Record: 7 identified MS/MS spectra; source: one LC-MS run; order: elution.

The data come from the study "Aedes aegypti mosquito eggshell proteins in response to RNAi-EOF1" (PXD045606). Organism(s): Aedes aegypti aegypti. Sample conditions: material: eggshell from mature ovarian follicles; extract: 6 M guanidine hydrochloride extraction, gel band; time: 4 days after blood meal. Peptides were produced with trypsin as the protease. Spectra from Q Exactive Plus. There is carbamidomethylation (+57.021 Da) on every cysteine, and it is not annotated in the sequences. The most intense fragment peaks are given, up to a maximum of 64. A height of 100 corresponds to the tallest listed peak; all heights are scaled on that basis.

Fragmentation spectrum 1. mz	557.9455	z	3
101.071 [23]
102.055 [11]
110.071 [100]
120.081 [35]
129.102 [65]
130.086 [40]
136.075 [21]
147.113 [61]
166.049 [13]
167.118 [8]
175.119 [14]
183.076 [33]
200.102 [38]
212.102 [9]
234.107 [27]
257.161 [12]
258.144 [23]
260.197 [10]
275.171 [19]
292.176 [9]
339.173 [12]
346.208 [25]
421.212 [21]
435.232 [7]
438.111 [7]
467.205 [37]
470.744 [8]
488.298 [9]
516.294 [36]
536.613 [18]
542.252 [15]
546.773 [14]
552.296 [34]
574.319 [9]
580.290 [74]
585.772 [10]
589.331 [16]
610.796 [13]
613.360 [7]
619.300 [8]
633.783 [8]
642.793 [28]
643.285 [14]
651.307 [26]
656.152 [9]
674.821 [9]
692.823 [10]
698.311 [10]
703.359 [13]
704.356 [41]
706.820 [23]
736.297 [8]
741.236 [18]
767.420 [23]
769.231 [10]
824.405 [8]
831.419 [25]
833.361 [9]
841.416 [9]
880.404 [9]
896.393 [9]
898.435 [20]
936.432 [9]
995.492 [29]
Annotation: 101.071 (imm. Q) | 110.071 (imm. H) | 129.102 (y1-H2O) | 130.086 (y1-NH3) | 136.075 (imm. Y) | 147.113 (y1) | 234.107 (b3++) | 260.197 (y2) | 292.176 (a2) | 339.173 (b5++) | 421.212 (y7++) | 467.205 (b3) | 516.294 (b4-CH4SO) | 536.613 (p-CH4SO+++) | 542.252 (b9++) | 546.773 (y10++) | 552.296 (a4) | 580.290 (b4) | 585.772 (b10++) | 589.331 (y5) | 633.783 (b11-H2O++) | 642.793 (b11++) | 698.311 (b12-NH3++) | 704.356 (y6) | 706.820 (b12++) | 767.420 (b7-CH4SO) | 831.419 (b7) | 841.416 (y7) | 898.435 (y8) | 995.492 (y9)
Possible peptides:
* RYM(ox)LPPGHDSNQIK | 99%

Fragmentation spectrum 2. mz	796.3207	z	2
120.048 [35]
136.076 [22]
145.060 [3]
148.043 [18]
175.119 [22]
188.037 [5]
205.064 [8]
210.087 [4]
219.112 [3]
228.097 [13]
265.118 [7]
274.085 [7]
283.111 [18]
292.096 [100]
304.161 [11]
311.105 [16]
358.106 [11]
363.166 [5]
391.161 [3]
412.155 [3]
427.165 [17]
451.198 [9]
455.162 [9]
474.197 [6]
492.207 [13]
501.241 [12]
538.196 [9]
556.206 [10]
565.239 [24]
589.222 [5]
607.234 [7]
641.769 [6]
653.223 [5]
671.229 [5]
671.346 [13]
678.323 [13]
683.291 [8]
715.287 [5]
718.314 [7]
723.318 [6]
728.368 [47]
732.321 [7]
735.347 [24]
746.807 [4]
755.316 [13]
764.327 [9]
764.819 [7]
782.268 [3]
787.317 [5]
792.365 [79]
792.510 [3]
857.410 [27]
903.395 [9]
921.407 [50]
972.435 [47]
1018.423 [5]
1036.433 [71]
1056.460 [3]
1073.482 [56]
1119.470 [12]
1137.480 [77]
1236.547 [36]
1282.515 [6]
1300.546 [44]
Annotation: 136.076 (imm. Y) | 145.060 (b2) | 175.119 (y1) | 205.064 (int GM(ox)) | 228.097 (b3-CH4SO) | 265.118 (int YT) | 274.085 (b3-H2O) | 283.111 (int M(ox)Y-CO) | 292.096 (b3) | 304.161 (y2) | 311.105 (int M(ox)Y) | 391.161 (b4-CH4SO) | 412.155 (int M(ox)YT) | 427.165 (a4) | 451.198 (y3) | 455.162 (b4) | 492.207 (b5-CH4SO) | 501.241 (y4-CH4SO) | 538.196 (b5-H2O) | 556.206 (b5) | 565.239 (y4) | 607.234 (b6-CH4SO) | 641.769 (y11-H2O++) | 653.223 (b6-H2O) | 671.229 (b6) | 671.346 (y6-CH4SO) | 678.323 (y5) | 715.287 (y12-H2O++) | 718.314 (y6-NH3) | 728.368 (y7-CH4SO) | 735.347 (y6) | 782.268 (b7-H2O) | 787.317 (p-H2O++) | 792.365 (y7) | 857.410 (y8-CH4SO) | 903.395 (y8-H2O) | 921.407 (y8) | 972.435 (y9-CH4SO) | 1018.423 (y9-H2O) | 1036.433 (y9) | 1073.482 (y10-CH4SO) | 1119.470 (y10-H2O) | 1137.480 (y10) | 1236.547 (y11-CH4SO) | 1300.546 (y11)
Possible peptides:
* SGM(ox)YTDEGGLNM(ox)ER | 99%

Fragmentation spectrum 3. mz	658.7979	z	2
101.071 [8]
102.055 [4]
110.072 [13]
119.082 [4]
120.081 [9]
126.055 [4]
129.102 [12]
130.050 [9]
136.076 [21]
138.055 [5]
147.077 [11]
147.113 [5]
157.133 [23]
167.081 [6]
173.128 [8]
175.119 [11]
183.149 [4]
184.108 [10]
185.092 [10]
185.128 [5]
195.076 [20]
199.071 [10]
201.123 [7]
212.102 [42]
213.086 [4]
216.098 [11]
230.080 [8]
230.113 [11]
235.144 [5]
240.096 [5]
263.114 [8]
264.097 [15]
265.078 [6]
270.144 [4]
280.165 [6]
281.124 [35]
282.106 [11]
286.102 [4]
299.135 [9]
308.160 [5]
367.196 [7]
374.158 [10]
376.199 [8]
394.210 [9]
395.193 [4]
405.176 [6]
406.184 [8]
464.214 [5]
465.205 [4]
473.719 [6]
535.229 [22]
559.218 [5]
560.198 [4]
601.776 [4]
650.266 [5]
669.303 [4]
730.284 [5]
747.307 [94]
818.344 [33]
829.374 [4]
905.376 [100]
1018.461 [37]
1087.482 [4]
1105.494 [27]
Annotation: 102.055 (imm. E) | 167.081 (int PS-H2O) | 173.128 (int SL-CO) | 175.119 (y1) | 184.108 (a2) | 185.092 (int PS) | 195.076 (b2-NH3) | 201.123 (int SL) | 212.102 (b2) | 213.086 (int PD) | 281.124 (b3-H2O) | 282.106 (b3-NH3) | 299.135 (b3) | 374.158 (y6++) | 394.210 (b4-H2O) | 395.193 (b4-NH3) | 406.184 (y3) | 535.229 (y4) | 601.776 (y11++) | 730.284 (y6-NH3) | 747.307 (y6) | 818.344 (y7) | 905.376 (y8) | 1018.461 (y9) | 1087.482 (y10-H2O) | 1105.494 (y10)
Possible peptides:
* NPSLSAPDECAR | 99%

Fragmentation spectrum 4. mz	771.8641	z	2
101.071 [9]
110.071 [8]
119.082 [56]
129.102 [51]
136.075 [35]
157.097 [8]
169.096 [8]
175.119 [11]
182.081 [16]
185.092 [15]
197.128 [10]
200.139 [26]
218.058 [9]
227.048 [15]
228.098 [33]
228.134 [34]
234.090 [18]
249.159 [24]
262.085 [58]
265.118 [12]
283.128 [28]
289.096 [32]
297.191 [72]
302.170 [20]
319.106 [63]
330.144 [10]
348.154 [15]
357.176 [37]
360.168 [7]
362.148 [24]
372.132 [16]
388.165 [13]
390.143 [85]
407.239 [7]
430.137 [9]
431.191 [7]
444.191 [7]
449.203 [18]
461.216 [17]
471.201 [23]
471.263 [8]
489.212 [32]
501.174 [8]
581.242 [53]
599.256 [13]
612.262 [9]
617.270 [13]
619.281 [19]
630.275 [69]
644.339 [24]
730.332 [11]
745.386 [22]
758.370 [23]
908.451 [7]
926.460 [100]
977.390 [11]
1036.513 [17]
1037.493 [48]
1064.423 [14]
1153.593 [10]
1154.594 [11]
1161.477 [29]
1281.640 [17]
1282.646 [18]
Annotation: 101.071 (imm. Q) | 136.075 (imm. Y) | 157.097 (int PS-CO) | 169.096 (int PA) | 182.081 (y1) | 185.092 (int PS) | 200.139 (int AK) | 218.058 (int CG) | 228.134 (int VQ) | 234.090 (a2) | 262.085 (b2) | 265.118 (y2-H2O) | 283.128 (y2) | 289.096 (int CGA) | 297.191 (int PAK) | 319.106 (b3) | 330.144 (int PSY-H2O) | 348.154 (int PSY) | 362.148 (a4) | 372.132 (b4-H2O) | 388.165 (int CGAV) | 390.143 (b4) | 449.203 (int PSYT) | 461.216 (a5) | 471.201 (b5-H2O) | 489.212 (b5) | 599.256 (b6-H2O) | 612.262 (y5-H2O) | 617.270 (b6) | 630.275 (y5) | 644.339 (int PAKPSY) | 758.370 (y6) | 908.451 (y8-H2O) | 926.460 (y8) | 1036.513 (y9-H2O) | 1037.493 (y9-NH3) | 1153.593 (y10) | 1154.594 (y10 M+1) | 1281.640 (y12) | 1282.646 (y12 M+1)
Possible peptides:
* TCGAVQPAKPSYTY | 99%

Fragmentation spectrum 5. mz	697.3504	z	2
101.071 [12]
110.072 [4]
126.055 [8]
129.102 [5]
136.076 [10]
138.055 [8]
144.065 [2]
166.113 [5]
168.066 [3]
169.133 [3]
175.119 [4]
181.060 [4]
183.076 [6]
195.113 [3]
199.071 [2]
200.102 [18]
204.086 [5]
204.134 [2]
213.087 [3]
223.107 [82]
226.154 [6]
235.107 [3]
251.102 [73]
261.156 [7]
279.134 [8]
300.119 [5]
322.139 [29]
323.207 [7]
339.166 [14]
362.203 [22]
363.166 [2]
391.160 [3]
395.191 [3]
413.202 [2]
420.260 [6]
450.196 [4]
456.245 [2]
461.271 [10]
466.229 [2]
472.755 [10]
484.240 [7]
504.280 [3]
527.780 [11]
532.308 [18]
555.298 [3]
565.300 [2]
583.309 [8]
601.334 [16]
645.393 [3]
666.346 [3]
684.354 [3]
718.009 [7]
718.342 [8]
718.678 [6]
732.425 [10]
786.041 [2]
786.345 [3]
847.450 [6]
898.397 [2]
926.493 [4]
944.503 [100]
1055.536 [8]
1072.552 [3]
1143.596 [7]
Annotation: 101.071 (imm. Q) | 129.102 (y1-H2O) | 136.076 (imm. Y) | 200.102 (int AQ) | 204.134 (y2) | 213.087 (int PD) | 223.107 (a2) | 235.107 (int YA) | 251.102 (b2) | 261.156 (y3) | 300.119 (int PDS) | 322.139 (b3) | 362.203 (y4) | 363.166 (int YAQ) | 413.202 (int PDSI) | 450.196 (b4) | 461.271 (y5) | 472.755 (y10++) | 484.240 (int PDSIA) | 527.780 (y11-H2O++) | 532.308 (y6) | 583.309 (int PDSIAV) | 645.393 (y7) | 732.425 (y8) | 847.450 (y9) | 926.493 (y10-H2O) | 944.503 (y10) | 1055.536 (y11-NH3) | 1072.552 (y11) | 1143.596 (y12)
Possible peptides:
* SYAQPDSIAVTGGK | 99%

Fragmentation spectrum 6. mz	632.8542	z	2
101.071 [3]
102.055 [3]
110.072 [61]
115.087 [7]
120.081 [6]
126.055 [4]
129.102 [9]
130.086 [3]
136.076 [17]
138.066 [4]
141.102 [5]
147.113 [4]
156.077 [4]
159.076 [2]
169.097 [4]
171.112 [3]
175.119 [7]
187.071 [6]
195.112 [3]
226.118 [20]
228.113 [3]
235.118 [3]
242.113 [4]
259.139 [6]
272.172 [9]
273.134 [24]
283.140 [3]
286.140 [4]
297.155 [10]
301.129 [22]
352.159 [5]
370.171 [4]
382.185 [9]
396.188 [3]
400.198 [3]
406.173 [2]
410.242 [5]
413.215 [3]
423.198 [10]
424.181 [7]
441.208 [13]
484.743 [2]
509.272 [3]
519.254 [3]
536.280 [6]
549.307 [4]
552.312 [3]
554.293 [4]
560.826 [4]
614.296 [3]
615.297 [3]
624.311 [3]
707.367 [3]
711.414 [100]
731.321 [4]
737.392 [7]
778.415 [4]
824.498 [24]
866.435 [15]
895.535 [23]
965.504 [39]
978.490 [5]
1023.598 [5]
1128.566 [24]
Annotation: 101.071 (imm. Q) | 175.119 (y1) | 242.113 (b3) | 272.172 (y2) | 283.140 (int GPQ) | 297.155 (int PQA) | 352.159 (b4-H2O) | 370.171 (b4) | 410.242 (int PQAL) | 413.215 (a5) | 423.198 (b5-H2O) | 424.181 (b5-NH3) | 441.208 (b5) | 536.280 (b6-H2O) | 552.312 (y10-NH3++) | 554.293 (b6) | 560.826 (y10++) | 711.414 (y6) | 824.498 (y7) | 895.535 (y8) | 1023.598 (y9)
Possible peptides:
* SGPQALPLTQPR | 99%

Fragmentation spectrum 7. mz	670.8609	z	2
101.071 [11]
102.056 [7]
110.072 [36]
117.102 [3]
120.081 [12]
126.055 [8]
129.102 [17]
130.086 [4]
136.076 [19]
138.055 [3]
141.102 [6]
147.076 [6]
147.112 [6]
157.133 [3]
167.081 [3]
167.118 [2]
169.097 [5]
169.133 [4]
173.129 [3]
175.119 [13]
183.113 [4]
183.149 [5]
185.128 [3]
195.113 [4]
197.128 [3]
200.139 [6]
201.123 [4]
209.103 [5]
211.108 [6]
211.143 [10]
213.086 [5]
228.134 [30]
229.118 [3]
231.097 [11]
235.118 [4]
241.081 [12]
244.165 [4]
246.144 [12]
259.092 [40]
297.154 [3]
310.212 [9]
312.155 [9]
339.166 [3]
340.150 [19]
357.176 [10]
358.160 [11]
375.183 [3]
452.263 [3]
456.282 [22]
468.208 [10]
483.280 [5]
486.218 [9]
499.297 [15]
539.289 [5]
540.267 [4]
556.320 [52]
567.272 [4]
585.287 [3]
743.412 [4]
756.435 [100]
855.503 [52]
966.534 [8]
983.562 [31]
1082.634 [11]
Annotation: 101.071 (imm. Q) | 102.056 (a1) | 173.129 (int SL-CO) | 175.119 (y1) | 183.113 (int SL-H2O) | 200.139 (int VQ-CO) | 201.123 (int SL) | 211.108 (int EV-H2O) | 228.134 (int VQ) | 229.118 (int EV) | 231.097 (a2) | 241.081 (b2-H2O) | 259.092 (b2) | 339.166 (int EVQ-H2O) | 340.150 (b3-H2O) | 357.176 (int EVQ) | 358.160 (b3) | 468.208 (b4-H2O) | 483.280 (y9-H2O++) | 486.218 (b4) | 499.297 (y4) | 539.289 (y5-NH3) | 556.320 (y5) | 567.272 (b5-H2O) | 585.287 (b5) | 756.435 (y7) | 855.503 (y8) | 966.534 (y9-NH3) | 983.562 (y9) | 1082.634 (y10)
Possible peptides:
* EEVQVSLGPQVR | 99%